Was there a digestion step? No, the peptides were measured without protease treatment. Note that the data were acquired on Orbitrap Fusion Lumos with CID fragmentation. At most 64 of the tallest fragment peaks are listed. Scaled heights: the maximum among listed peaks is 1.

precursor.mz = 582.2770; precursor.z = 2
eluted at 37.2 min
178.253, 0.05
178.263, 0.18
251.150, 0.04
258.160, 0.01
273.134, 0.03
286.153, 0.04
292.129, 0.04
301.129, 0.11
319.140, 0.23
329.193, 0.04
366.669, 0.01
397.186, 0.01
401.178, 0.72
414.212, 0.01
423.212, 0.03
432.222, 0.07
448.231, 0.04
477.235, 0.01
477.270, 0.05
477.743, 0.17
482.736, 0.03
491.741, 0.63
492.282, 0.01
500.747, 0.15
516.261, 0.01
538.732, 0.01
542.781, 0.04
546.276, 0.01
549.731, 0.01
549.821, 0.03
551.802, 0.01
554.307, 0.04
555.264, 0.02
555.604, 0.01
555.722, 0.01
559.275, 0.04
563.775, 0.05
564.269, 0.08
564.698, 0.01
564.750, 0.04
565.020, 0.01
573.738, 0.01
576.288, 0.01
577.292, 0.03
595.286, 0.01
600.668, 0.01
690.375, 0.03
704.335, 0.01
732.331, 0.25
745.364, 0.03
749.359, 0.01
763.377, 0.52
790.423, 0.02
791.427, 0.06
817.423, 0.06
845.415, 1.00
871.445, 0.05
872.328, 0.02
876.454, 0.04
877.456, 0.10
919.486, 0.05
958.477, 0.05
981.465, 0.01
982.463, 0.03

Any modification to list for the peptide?
None.

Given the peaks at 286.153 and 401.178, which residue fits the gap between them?
Observed 115.025, residue mass 115.027, matched to aspartate (D).

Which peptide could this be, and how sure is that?
REDPAYLHY (confidence 99%)

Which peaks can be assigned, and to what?
251.150 (internal LH), 286.153 (b2), 301.129 (y2-H2O), 319.140 (y2), 366.669 (b6 2+), 401.178 (b3), 414.212 (y3-H2O), 423.212 (b7 2+), 432.222 (y3), 482.736 (b8-H2O 2+), 491.741 (b8 2+), 595.286 (y4), 704.335 (a6), 732.331 (b6), 763.377 (y6), 817.423 (a7), 845.415 (b7)

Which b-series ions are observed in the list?
b2, b3, b6, b7 and b8.

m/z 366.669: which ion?
The signal at m/z 366.669 is annotated b6 2+: the first 6 residues (REDPAY), charge 2+.

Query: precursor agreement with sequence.
Expected m/z 582.2776; deviation -1.1 ppm.

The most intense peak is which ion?
m/z 845.415, ion b7, the first 7 residues (REDPAYL), charge 1+.